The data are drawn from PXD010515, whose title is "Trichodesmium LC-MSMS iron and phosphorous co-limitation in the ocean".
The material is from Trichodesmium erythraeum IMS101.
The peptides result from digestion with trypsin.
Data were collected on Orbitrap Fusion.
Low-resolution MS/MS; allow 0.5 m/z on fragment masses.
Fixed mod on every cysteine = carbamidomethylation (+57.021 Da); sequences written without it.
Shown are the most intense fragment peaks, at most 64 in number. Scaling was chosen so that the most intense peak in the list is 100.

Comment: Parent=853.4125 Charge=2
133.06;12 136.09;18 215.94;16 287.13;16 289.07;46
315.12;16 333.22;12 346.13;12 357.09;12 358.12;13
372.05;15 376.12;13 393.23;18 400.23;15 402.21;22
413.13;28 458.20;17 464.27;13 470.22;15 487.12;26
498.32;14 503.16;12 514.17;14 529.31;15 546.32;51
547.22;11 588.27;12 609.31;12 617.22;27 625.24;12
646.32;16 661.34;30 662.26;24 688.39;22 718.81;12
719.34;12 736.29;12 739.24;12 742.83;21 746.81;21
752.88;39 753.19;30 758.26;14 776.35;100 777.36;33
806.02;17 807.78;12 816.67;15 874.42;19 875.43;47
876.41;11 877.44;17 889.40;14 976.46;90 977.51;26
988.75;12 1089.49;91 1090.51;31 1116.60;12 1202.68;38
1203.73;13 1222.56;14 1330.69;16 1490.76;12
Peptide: NTCQLLTVDDNVASR (confidence 99%)
Error: +0.2 ppm
Share of listed intensity explained: 50%
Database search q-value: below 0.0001
Measured neutral mass: 1704.810 Da
Residues whose order the peaks leave open: N1-T2, N11-V12, A13-R15
Peak assignments: y7 at 776.35; y10 at 1089.49; y9 at 976.46; y5 at 546.32; y8 at 875.43; y11 at 1202.68; y7 isotope at 777.36; y10 isotope at 1090.51; y6 at 661.34; b5 at 617.22; y9 isotope at 977.51; b4-NH3 at 487.12; y3-H2O at 315.12; y12 at 1330.69; y5-NH3 at 529.31; b3-H2O at 358.12; b3 at 376.12; y11 isotope at 1203.73; y13 at 1490.76; y3 at 333.22; y5 isotope at 547.22; y8 isotope at 876.41